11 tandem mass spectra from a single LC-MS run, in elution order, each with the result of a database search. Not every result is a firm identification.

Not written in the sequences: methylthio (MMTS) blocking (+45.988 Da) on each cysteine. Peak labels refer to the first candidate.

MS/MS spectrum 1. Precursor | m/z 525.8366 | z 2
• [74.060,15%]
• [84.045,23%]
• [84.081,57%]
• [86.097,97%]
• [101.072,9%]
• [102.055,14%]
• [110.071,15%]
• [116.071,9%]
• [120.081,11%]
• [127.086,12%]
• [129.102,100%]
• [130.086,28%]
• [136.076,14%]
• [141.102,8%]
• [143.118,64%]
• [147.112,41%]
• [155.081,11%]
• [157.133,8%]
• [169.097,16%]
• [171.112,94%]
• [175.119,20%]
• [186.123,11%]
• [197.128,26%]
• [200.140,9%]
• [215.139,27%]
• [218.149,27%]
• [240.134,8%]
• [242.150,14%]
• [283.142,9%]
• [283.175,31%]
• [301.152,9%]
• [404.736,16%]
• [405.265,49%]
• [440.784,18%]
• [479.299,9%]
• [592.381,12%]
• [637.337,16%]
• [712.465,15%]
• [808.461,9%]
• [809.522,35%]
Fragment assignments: y1 +K = 147.11 | y2 +A = 218.15 | y7 = 712.47 | y8 +P = 809.52 | y8(2+) = 405.27 | y9(2+) +A = 440.78 | b2 +GL = 171.11 | b3 +A = 242.15 | y1-H2O = 129.10 | y1-NH3 = 130.09 | y2-H2O = 200.14 | a2 = 143.12 | int(PG-CO) = 127.09 | int(AP-CO) = 141.10 | int(PG) = 155.08 | int(AP) = 169.10 | int(GK) = 186.12 | int(PV) = 197.13 | int(PGK) = 283.18 | int(PGKPV) = 479.30 | int(PGKPVI) = 592.38 | imm K-NH3 = 84.08 | imm L/I = 86.10
ID: GLAPGKPVIAK - confident
Calculated monoisotopic mass: 1049.6597 Da
Protein: Aconitate hydratase, mitochondrial (LOC103510188, A0A3Q0IZI1)
Species: Diaphorina citri
Residues whose order the peaks leave open: G1-L2, G5-I9

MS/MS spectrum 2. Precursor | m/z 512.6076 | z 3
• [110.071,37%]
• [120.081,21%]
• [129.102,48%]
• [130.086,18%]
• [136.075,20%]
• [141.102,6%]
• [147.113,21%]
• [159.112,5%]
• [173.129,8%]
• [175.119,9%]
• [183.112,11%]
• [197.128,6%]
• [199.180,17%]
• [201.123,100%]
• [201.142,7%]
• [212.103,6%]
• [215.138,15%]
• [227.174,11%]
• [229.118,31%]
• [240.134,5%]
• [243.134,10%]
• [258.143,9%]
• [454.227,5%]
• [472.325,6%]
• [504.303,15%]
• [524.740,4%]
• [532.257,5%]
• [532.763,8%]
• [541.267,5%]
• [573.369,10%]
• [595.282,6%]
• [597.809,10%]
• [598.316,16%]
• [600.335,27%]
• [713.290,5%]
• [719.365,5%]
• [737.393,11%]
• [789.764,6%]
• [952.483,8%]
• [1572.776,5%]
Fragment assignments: y1 +K = 147.11 | y6 = 600.34 | y7 +H = 737.39 | y9 +SQ = 952.48 | y10(2+) +E = 541.27 | y11(2+) +L = 597.81 | b2 +DL = 229.12 | y1-H2O = 129.10 | y1-NH3 = 130.09 | y2-H2O = 258.14 | y10-H2O(2+) = 532.26 | a2 = 201.12 | int(LI-CO) = 199.18 | int(PGG) = 212.10 | int(LE-CO) = 215.14 | int(LI) = 227.17 | int(LE) = 243.13 | int(PGGLE) = 454.23 | imm H = 110.07
ID: DLILESQHPGGLEK - confident
Calculated monoisotopic mass: 1534.7991 Da
Protein: LOW QUALITY PROTEIN: titin (LOC103524768, A0A3Q0IN52)
Species: Diaphorina citri
Residues whose order the peaks leave open: D1-L2, S6-Q7, P9-E13

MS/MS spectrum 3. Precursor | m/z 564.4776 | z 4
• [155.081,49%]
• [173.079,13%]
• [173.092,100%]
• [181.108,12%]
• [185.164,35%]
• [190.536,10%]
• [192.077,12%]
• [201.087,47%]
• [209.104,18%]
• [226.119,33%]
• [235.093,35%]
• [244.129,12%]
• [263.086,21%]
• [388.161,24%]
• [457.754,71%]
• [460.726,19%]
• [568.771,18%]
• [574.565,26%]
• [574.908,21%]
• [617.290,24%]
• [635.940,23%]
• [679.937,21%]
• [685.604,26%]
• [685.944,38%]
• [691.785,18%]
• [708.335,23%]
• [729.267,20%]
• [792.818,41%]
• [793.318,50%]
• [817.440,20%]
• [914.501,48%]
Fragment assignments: y8(2+) = 460.73 | y11(2+) +PTD = 617.29 | y12(2+) +C = 691.79 | y14(2+) +SD = 792.82 | y15(3+) +H = 574.57 | y17(3+) +LA = 635.94 | y18(3+) +C = 685.60 | b2 +AE = 201.09 | y2-NH3 = 244.13 | a2 = 173.09 | y18(3+) isotope = 685.94 | y14(2+) isotope = 793.32
ID: AECLAHSDCPTDRPSCLGNK - probable
Calculated monoisotopic mass: 2253.8768 Da
Protein: Neurogenic locus Notch protein (LOC103518894, A0A3Q0JD55)
Species: Diaphorina citri
Residues whose order the peaks leave open: A1-E2, L4-A5, S7-D8, P10-D12, R13-K20

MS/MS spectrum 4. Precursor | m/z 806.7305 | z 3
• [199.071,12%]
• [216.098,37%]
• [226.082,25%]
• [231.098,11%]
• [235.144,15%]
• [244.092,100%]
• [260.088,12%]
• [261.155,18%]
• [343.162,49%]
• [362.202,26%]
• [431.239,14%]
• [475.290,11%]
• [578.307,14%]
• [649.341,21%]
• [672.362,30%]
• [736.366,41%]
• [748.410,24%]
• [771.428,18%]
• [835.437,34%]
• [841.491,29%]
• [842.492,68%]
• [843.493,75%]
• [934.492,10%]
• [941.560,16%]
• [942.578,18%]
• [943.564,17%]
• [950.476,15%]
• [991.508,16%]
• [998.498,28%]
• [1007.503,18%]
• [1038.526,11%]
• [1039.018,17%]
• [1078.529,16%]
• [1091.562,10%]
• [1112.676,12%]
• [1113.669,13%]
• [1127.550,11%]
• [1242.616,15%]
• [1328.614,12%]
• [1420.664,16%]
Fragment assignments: y2 +NK = 261.16 | y3 +T = 362.20 | y4 +L = 475.29 | y6 +NM(ox) = 736.37 | y7 +V = 835.44 | y8 +Y = 998.50 | y12 = 1328.61 | y19(2+) = 1038.53 | b2 +NE = 244.09 | b3 +V = 343.16 | b9 = 991.51 | b14 = 1420.66 | b2-H2O = 226.08 | b21-H2O(2+) = 1127.55 | a2 = 216.10 | int(SDG) = 260.09 | int(VPPH) = 431.24 | int(PPHVF) = 578.31 | int(PPHVFA) = 649.34
ID: NEVPPHVFAVSDGAYVNM(ox)LTNK - probable
Calculated monoisotopic mass: 2417.1685 Da
Protein: Myosin heavy chain, muscle-like isoform X2 (LOC103524328, A0A3Q0JLG5)
Species: Diaphorina citri
Residues whose order the peaks leave open: N1-E2, P4-A9, S11-A14, N17-M18, N21-K22

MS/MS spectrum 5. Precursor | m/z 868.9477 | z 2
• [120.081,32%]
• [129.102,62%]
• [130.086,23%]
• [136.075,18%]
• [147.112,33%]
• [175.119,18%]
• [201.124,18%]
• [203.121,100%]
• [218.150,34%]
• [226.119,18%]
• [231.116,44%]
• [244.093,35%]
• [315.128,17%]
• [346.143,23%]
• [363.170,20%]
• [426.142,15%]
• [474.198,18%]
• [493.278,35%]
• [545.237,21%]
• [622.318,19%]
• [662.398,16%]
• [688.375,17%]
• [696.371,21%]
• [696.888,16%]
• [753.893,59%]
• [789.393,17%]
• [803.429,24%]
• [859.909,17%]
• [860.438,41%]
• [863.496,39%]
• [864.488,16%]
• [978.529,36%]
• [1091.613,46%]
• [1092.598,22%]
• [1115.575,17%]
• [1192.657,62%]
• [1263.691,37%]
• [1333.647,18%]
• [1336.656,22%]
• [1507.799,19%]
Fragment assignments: y1 +K = 147.11 | y2 +A = 218.15 | y5 +AGF = 493.28 | y6 +E = 622.32 | y8 +KL = 863.50 | y9 +D = 978.53 | y10 +L = 1091.61 | y11 +T = 1192.66 | y12 +A = 1263.69 | y13(2+) +Q = 696.37 | y14(2+) +D = 753.89 | y15(2+) +V = 803.43 | b2 +MV = 231.12 | b3 +D = 346.14 | b4 +Q = 474.20 | b5 +A = 545.24 | b10 = 1115.58 | y1-H2O = 129.10 | y1-NH3 = 130.09 | y2-NH3 = 201.12 | a2 = 203.12 | prec-NH3(2+) = 860.44 | int(DQ) = 244.09 | int(DQA) = 315.13 | imm F = 120.08
ID: MVDQATLDKLEAGFAK - confident
Calculated monoisotopic mass: 1735.8815 Da
Residues whose order the peaks leave open: K9-L10, A12-F14

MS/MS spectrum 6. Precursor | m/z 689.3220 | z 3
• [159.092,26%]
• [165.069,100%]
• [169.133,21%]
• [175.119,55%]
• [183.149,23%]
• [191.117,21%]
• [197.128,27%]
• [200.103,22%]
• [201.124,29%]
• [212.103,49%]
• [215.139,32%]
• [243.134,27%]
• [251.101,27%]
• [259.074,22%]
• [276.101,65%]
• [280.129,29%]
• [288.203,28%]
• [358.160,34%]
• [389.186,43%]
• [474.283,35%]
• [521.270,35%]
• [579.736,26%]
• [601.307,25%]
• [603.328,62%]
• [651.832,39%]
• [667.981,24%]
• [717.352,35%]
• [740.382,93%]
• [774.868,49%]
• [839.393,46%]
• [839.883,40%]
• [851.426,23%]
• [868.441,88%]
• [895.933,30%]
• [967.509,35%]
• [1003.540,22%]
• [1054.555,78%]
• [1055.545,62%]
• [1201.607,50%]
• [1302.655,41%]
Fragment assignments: y1 +R = 175.12 | y2 +I = 288.20 | y3 +W = 474.28 | y4 +E = 603.33 | y5 +H = 740.38 | y6 +Q = 868.44 | y7 +V = 967.51 | y8 +S = 1054.56 | y9 +F = 1201.61 | y9(2+) = 601.31 | y10 +T = 1302.66 | y10(2+) = 651.83 | y11(2+) +M = 717.35 | y12(2+) +D = 774.87 | y13(2+) +E = 839.39 | y14(2+) +L = 895.93 | b2 +M(ox)Q = 276.10 | b3 +L = 389.19 | y6-NH3 = 851.43 | b2-CH4SO = 212.10 | b2-NH3 = 259.07 | int(LE-CO) = 215.14 | int(LE) = 243.13 | int(LED) = 358.16 | imm W = 159.09
ID: M(ox)QLEDMTFSVQHEWIR - confident
Calculated monoisotopic mass: 2064.9397 Da
Residues whose order the peaks leave open: M1-Q2

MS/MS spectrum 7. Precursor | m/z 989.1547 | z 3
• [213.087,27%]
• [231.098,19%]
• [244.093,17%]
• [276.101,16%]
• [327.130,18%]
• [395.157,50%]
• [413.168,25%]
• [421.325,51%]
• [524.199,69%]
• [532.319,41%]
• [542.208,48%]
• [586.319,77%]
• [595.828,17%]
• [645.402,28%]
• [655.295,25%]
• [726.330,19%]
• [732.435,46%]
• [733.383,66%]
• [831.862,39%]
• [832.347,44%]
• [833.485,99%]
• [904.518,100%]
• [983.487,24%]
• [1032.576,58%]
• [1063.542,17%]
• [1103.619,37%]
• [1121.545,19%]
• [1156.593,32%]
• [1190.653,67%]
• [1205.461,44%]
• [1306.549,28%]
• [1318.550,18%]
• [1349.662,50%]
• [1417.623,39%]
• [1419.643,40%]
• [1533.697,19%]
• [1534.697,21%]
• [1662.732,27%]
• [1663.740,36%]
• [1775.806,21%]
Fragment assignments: y5 = 532.32 | y6 +I = 645.40 | y7 +S = 732.44 | y8 +T = 833.49 | y9 +A = 904.52 | y10 +Q = 1032.58 | y11 +A = 1103.62 | y12 +S = 1190.65 | y12(2+) = 595.83 | b4 = 413.17 | b5 +E = 542.21 | b6 +L = 655.30 | b7 +A = 726.33 | b12 = 1306.55 | b13 +L = 1419.64 | b14 +N = 1533.70 | b15 +E = 1662.73 | b15(2+) = 831.86 | b16 +L = 1775.81 | b4-H2O = 395.16 | b5-H2O = 524.20 | prec-NH3(3+) = 983.49 | int(ET-H2O) = 213.09 | int(ET) = 231.10 | int(NE) = 244.09 | b14 isotope = 1534.70 | b15 isotope = 1663.74
ID: (pyro)-QAETELADAHEQLNELSAQATSISAAKR - confident
Calculated monoisotopic mass: 2964.4425 Da
Protein: Myosin heavy chain, muscle-like (LOC103512418, A0A3Q0IZQ4)
Species: Diaphorina citri
Residues whose order the peaks leave open: Q1-T4, D8-Q12, S24-R28

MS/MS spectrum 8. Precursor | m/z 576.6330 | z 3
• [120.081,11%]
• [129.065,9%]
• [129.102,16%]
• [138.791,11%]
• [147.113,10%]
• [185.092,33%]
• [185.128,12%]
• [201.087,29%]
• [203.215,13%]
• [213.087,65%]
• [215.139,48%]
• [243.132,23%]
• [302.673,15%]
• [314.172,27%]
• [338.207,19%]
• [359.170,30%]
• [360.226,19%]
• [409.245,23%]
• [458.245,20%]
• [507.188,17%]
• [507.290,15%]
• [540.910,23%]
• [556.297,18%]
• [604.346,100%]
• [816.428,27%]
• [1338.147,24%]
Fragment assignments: y1 +K = 147.11 | y3 +NV = 360.23 | y4 +F = 507.29 | y5 +P = 604.35 | y5(2+) = 302.67 | y7 +PD = 816.43 | b2 +EL = 243.13 | b5 +LAE = 556.30 | y1-H2O = 129.10 | b3-H2O = 338.21 | b4-H2O = 409.25 | a2 = 215.14 | int(AG) = 129.07 | int(DP-CO) = 185.09 | int(LA) = 185.13 | int(AE) = 201.09 | int(DP) = 213.09 | int(LAE) = 314.17 | int(PFN) = 359.17 | imm F = 120.08
ID: ELLAELAGDPDPFNVK - probable
Calculated monoisotopic mass: 1726.8778 Da
Protein: Cytochrome c oxidase subunit 5B, mitochondrial-like isoform X1 (LOC103516448, A0A1S4EK31)
Species: Diaphorina citri
Residues whose order the peaks leave open: E1-L2, L3-E5, L6-D9, P10-D11, N14-V15

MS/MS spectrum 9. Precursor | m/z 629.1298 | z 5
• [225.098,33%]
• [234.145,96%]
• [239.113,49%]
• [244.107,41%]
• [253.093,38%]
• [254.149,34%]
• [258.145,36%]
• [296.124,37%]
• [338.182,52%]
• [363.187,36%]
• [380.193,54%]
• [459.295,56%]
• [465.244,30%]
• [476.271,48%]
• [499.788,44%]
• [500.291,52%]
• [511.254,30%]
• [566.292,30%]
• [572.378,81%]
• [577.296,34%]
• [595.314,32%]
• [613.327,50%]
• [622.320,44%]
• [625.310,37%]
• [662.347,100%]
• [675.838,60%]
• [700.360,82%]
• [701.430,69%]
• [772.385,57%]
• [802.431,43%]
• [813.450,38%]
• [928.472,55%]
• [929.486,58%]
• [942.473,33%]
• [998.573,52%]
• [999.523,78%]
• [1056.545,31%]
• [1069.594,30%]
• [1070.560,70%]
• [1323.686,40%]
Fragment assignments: y2 +SK = 234.15 | y3 +E = 363.19 | y4 +I = 476.27 | y5 +H = 613.33 | y6 +S = 700.36 | y7 +L = 813.45 | y8 +D = 928.47 | y13 = 1323.69 | y13(2+) = 662.35 | y5-H2O = 595.31 | b3-NH3 = 296.12 | b6-H2O = 622.32 | b7-H2O(2+) = 380.19 | b12-H2O(2+) = 675.84 | int(SH) = 225.10 | int(HT) = 239.11 | int(DH) = 253.09 | int(PGV) = 254.15 | int(HLS) = 338.18 | int(LVDH) = 465.24 | int(PGVAAD) = 511.25
ID: QSPLVDHLSLYDIVHTPGVAADLSHIESK - probable
Calculated monoisotopic mass: 3140.6142 Da
Protein: Malate dehydrogenase, mitochondrial (LOC103509286, A0A3Q0IXQ7)
Species: Diaphorina citri
Residues whose order the peaks leave open: Q1-T16, P17-A21, S28-K29

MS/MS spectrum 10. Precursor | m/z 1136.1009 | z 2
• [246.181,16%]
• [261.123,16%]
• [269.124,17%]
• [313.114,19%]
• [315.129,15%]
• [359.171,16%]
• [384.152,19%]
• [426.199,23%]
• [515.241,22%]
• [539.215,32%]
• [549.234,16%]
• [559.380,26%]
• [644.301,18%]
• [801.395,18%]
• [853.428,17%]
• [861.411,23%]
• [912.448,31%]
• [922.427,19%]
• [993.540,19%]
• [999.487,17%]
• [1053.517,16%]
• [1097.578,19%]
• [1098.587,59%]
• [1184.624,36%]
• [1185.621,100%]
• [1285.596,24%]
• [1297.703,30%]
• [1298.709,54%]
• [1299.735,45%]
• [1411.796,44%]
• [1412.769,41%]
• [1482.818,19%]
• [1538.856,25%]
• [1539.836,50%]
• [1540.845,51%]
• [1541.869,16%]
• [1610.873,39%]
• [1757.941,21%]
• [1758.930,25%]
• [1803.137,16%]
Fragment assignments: y2 +VK = 246.18 | y5 +SLL = 559.38 | y9 = 1097.58 | y10 +S = 1184.62 | y11 +I = 1297.70 | y14 +GAI = 1538.86 | y19(2+) = 993.54 | b6 = 515.24 | b10 = 861.41 | b5-H2O = 426.20 | b7-H2O = 644.30 | int(PYYD) = 539.22
ID: LDGASAFAGAIISPYYDSLLVK - probable
Calculated monoisotopic mass: 2270.1835 Da
Protein: Pyruvate carboxylase, mitochondrial isoform X1 (LOC103506729, A0A3Q0IMQ9)
Species: Diaphorina citri
Residues whose order the peaks leave open: L1-G3, A4-A6, F7-A8, G9-A10, P14-D17, S18-L20, V21-K22

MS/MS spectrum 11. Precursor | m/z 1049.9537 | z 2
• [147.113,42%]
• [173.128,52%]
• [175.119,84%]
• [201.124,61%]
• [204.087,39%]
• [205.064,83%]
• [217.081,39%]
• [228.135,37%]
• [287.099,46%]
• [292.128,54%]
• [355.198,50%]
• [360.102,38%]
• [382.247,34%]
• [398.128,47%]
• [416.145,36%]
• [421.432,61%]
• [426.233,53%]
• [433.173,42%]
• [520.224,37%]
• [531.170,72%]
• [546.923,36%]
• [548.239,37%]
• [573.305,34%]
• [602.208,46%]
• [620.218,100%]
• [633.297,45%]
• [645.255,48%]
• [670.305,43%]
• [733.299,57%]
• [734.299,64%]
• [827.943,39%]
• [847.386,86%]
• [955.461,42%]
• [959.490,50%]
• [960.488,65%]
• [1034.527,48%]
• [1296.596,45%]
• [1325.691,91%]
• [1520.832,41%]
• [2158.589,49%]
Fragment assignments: y7 = 620.22 | y8 +I = 733.30 | b2 +GM(ox) = 205.06 | b4 +ID = 433.17 | b7 +TEA = 734.30 | b8 +L = 847.39 | b9 +I = 960.49 | y7-H2O = 602.21 | b6-H2O = 645.26 | b7-CH4SO = 670.31 | int(IGG) = 228.14 | int(GGGD) = 287.10 | int(DED) = 360.10 | int(IQM(ox)M) = 520.22
ID: GM(ox)IDTEALIQM(ox)MIGGGDEDA - possible; or GM(ox)IDTEALIQMM(ox)IGGGDEDA - unlikely
Protein: Myosin regulatory light chain 2 (LOC103515034, A0A3Q0J580)
Species: Diaphorina citri

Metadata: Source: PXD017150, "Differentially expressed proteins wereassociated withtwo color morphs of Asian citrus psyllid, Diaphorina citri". The biological material was derived from Diaphorina citri. Proteolytic enzyme: trypsin. Instrument used: Q Exactive.